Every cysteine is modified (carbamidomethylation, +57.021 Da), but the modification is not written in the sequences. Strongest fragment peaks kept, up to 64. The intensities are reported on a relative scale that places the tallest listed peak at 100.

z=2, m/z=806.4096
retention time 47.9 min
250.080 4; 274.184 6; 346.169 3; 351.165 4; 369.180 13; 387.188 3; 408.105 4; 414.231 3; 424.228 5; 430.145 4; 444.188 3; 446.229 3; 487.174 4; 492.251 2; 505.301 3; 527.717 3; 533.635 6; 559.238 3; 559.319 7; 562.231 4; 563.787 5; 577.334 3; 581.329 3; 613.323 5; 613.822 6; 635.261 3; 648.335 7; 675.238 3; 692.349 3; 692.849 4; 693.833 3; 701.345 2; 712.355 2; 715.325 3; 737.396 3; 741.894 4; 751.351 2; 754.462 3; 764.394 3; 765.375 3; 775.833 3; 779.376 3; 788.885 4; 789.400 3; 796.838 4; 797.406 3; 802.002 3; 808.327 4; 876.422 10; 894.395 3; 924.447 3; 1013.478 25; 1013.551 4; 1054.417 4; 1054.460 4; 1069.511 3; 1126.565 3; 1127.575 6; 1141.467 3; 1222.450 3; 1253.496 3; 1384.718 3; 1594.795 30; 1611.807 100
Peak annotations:
y2	274.184
y4	446.229
y5	559.319
y8	876.422
y9	1013.478
y10	1126.565
y10++	563.787
y11++	613.323
y13++	692.349
y14++	741.894
b4	387.188
b4-H2O	369.180
b6-H2O	581.329
parent-H2O++	797.406
parent	1611.807
y11++ 13C	613.822
y13++ 13C	692.849
Ranking:
1. EVGTVIHGEMIGDVR: 0.99
Modifications: none; Theoretical neutral mass: 1610.8086 Da; Precursor mass error: -2.5 ppm; Intensity explained: 52%; Bonds covered: 9 of 14; Observed mass: 1610.805 Da; Order not fixed by the main ion series: G3-T4, G8-M10, G12-D13, V14-R15

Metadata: Proteolysis: trypsin. The experiment used timsTOF Pro as its mass spectrometer.